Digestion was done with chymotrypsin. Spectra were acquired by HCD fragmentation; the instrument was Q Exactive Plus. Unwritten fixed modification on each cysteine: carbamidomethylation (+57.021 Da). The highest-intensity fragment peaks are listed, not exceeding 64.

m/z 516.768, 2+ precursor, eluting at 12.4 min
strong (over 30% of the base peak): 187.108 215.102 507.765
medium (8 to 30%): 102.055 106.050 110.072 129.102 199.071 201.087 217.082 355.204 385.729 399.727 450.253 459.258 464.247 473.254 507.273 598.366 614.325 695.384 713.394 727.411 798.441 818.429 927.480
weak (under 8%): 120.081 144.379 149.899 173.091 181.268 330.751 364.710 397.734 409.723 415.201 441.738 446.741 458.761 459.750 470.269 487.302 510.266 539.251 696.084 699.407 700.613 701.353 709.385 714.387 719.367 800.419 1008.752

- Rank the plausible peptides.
  DVVRKEAES (0.99)

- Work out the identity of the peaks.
  imm(E) = 102.055, y1 = 106.050, int EA-CO = 173.091, a2 = 187.108, int EA = 201.087, b2 = 215.102, y2-H2O = 217.082, b6-H2O²⁺ = 355.204, b7²⁺ = 399.727, y7²⁺ = 409.723, y8-H2O²⁺ = 450.253, y8²⁺ = 459.258, b8²⁺ = 464.247, b4 = 470.269, precursor-H2O²⁺ = 507.765, b5 = 598.366, y6-H2O = 701.353, b6-H2O = 709.385, y6 = 719.367, b6 = 727.411, b7 = 798.441, y7-H2O = 800.419, y7 = 818.429, b8 = 927.480

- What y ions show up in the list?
  y1, y6, y7 and y8.

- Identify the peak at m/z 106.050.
  m/z 106.050, ion y1, the last residue (S), charge 1+.